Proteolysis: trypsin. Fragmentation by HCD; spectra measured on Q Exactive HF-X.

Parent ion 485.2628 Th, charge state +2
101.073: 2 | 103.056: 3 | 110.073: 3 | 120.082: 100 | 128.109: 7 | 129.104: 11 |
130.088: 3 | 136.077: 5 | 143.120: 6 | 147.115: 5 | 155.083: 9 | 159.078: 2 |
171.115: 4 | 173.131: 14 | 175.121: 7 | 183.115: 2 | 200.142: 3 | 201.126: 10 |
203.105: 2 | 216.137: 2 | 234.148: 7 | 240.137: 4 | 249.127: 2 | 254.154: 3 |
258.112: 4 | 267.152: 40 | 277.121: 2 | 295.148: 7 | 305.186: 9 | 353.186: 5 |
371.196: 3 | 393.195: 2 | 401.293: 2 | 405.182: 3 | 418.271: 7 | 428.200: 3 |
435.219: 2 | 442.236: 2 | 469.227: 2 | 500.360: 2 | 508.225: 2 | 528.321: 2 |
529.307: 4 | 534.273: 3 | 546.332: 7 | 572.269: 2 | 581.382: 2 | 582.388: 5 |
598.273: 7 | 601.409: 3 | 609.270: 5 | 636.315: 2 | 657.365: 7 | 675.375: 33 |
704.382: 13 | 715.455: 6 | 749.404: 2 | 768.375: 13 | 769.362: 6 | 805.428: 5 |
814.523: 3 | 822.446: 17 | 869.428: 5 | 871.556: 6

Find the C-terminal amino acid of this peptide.
K, lysine.

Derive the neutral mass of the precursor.
Taking the proton mass 1.00728 off the m/z and then multiplying by 2 gives 968.511 Da.

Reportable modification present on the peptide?
Negative.

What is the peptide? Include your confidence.
FFEQLASK
Assignment confidence: near certain

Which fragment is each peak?
imm Q (101.07) | imm F (120.08) | y_1-H2O (129.10) | y_1-NH3 (130.09) | y_1 (147.12) | int AS (159.08) | y_4-NH3++ (201.13) | y_2-H2O (216.14) | y_2 (234.15) | int FE-CO (249.13) | int EQ (258.11) | a_2 (267.15) | int FE (277.12) | b_2 (295.15) | y_3 (305.19) | int EQL-H2O (353.19) | int EQL (371.20) | int FEQ (405.18) | y_4 (418.27) | int EQLA (442.24) | y_5-H2O (528.32) | y_5-NH3 (529.31) | y_5 (546.33) | y_6-H2O (657.37) | y_6 (675.38) | y_7 (822.45)
Probably mixed in: GAHQLELVTDSMR, 3+, precursor 486.25. Ions: y_1 (175.12) | y_3 (393.20) | y_4 (508.23) | y_5 (609.27) | b_6 (636.32) | b_7 (749.40)